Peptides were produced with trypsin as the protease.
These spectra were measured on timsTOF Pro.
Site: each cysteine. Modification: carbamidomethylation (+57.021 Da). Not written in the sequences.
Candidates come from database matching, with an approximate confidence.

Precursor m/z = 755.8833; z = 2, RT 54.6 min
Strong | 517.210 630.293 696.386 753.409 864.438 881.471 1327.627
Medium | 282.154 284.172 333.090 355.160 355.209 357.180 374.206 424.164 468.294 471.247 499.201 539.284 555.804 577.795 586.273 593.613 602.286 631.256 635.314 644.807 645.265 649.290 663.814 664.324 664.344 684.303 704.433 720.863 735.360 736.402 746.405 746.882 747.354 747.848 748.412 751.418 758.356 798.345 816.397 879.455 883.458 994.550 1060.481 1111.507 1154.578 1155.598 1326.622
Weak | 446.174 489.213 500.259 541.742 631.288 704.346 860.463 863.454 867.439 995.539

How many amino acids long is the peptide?
14 residues.

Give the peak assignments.
y2 +HK at 284.172, y3 +A at 355.209, y4 +L at 468.294, y6 +PM at 696.386, y7 +G at 753.409, y8 +Q at 881.471, y9 +I at 994.550, y10 +C at 1154.578, y10²⁺ at 577.795, y11²⁺ +D at 635.314, y12 +G at 1326.622, y12²⁺ at 663.814, b4 at 357.180, b5 +C at 517.210, b6 +I at 630.293, b7 +Q at 758.356, y8-NH3 at 864.438, b5-H2O at 499.201, b8-NH3 at 798.345, a5 at 489.213, prec-H2O²⁺ at 746.882, internal-GDC at 333.090, internal-IGDC at 446.174

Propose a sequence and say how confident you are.
AIGDCIQGPMLAHK (confidence 99%)